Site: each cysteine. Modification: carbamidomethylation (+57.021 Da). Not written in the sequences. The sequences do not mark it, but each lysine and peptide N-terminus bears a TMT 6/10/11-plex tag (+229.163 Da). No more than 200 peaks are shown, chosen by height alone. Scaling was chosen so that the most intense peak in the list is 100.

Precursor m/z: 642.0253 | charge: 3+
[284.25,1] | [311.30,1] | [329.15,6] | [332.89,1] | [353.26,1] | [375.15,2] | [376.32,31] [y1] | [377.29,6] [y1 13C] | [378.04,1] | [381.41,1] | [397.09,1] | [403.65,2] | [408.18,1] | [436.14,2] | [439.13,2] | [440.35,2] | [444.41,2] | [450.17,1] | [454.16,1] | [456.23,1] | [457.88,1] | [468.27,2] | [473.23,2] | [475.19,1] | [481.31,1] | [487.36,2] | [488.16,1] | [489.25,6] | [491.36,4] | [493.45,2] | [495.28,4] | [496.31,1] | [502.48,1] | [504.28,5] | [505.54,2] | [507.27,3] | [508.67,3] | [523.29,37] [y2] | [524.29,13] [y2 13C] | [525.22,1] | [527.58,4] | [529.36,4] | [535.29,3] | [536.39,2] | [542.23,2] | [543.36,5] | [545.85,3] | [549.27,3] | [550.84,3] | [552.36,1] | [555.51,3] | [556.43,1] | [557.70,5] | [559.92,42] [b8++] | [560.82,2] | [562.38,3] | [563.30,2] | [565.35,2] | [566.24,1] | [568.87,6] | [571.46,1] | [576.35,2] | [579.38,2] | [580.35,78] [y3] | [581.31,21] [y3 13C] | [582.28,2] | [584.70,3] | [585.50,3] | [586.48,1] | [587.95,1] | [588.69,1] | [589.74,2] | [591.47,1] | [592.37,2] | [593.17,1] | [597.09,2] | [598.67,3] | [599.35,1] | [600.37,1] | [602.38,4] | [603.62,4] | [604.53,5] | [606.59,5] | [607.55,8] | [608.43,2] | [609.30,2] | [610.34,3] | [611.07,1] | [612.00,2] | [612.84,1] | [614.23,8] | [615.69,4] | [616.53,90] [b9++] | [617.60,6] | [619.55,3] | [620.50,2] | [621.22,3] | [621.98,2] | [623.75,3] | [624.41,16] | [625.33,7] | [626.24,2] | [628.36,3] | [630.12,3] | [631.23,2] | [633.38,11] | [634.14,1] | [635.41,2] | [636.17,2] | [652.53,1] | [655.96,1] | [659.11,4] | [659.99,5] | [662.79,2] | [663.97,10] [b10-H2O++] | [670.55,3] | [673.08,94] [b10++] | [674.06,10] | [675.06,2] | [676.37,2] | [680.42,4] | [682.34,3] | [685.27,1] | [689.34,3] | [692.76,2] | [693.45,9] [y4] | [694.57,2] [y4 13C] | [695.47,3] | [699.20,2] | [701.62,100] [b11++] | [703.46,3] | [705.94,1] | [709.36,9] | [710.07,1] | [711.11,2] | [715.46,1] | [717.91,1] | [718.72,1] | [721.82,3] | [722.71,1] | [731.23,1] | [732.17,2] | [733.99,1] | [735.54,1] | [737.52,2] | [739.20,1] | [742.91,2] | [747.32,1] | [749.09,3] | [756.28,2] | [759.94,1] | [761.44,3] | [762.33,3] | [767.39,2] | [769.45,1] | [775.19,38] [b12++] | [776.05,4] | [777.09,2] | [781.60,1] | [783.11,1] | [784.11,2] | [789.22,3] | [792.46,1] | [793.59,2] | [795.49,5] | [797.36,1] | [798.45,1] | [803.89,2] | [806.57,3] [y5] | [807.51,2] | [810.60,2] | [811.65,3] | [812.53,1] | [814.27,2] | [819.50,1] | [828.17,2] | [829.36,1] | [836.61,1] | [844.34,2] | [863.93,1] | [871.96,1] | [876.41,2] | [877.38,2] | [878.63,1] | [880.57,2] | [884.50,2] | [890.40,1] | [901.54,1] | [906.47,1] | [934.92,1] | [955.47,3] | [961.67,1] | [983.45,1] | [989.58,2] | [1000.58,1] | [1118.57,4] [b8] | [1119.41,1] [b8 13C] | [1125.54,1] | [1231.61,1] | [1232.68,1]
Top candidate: NAAENM(ox)LEILGFK
Posterior probability: 99%
PTMs: oxidation on M6 | Molecular formula: C80[13C]8H144N18[15N]2O25S | Error: -0.0 ppm | Cleavages seen: 5 of 12 | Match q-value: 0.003 | Source protein: Double-stranded RNA-binding protein Staufen homolog 1 (STAU1, O95793) | Residues: 343-355 | Order taken from the database: N1-E8

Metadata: Species sampled: Homo sapiens. Recorded for this sample: fraction: 5. Proteins were subjected to digestion with trypsin. Precursors were fragmented using CID; instrument: Orbitrap Fusion Lumos. The fragment scans are low resolution (about ±0.5 m/z).